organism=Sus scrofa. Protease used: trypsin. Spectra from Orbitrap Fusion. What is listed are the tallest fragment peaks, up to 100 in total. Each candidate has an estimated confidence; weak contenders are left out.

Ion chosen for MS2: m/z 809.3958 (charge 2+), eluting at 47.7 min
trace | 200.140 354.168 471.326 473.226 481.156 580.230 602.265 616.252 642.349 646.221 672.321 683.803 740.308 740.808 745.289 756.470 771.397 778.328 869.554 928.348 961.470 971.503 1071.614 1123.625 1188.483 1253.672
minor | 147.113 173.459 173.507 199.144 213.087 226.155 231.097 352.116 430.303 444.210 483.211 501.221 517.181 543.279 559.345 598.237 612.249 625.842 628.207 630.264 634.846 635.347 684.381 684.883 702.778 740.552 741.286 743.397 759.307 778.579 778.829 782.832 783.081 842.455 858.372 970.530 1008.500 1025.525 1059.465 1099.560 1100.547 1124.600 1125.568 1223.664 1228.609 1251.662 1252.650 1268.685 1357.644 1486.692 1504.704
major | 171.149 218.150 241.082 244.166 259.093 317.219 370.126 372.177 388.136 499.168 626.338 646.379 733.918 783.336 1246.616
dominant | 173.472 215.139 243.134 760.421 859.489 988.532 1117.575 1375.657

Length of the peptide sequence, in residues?
14 residues in total.

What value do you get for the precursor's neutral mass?
It is 1616.777 Da, since (m/z − 1.00728) × 2 gives that value.

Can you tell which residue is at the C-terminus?
K = lysine.

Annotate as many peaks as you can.
y1 (147.113) | y2 (218.150) | y3 (317.219) | y4 (430.303) | y5 (559.345) | y6 (646.379) | y7 (760.421) | y8 (859.489) | y9 (988.532) | y10 (1117.575) | y11 (1246.616) | y12 (1375.657) | y13 (1504.704) | b2 (243.134) | b3 (372.177) | b4 (501.221) | b5 (630.264) | b6 (759.307) | b7 (858.372) | b10 (1188.483) | y2-H2O (200.140) | y7-NH3 (743.397) | y8-NH3 (842.455) | y9-H2O (970.530) | y9-NH3 (971.503) | y10-H2O (1099.560) | y10-NH3 (1100.547) | y11-H2O (1228.609) | y12-H2O (1357.644) | y13-H2O (1486.692) | b3-H2O (354.168) | b4-H2O (483.211) | b5-H2O (612.249) | a2 (215.139) | a4 (473.226) | a5 (602.265) | int EE-CO (231.097) | int EE-H2O (241.082) | int EE (259.093) | int EEE-H2O (370.126) | int EEE (388.136) | int NSEL (444.210) | int EEEE (517.181)

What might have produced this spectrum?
{"LEEEEEVNSELVAK": "99%"}